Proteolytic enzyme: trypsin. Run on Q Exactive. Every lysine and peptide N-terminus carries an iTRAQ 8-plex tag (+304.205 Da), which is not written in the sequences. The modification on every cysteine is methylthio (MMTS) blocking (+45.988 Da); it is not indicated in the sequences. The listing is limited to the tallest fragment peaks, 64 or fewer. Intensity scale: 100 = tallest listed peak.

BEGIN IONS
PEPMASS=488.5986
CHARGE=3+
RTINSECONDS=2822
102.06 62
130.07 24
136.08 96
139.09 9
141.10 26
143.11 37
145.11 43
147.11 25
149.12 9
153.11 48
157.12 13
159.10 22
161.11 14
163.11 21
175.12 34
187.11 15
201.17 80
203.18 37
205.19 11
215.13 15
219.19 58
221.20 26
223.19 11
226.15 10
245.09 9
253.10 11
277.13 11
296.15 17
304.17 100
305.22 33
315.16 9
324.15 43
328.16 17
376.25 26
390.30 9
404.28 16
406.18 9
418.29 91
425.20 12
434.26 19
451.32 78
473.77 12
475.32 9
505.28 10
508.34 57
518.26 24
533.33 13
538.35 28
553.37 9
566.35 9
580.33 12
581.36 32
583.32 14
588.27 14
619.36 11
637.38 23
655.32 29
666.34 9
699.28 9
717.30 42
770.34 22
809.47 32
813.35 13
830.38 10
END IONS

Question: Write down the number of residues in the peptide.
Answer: The peptide is 9 residues long.

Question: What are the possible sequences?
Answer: LYLDHVDER
How sure: 98%

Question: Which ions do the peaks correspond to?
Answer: Imm-Y (136.08), y1 (175.12), y5(2+) (328.16), a1 (390.30), b1 (418.29), b5(2+) (473.77), y4 (518.26), a2 (553.37), b2 (581.36), y5 (655.32), y6 (770.34), b4 (809.47)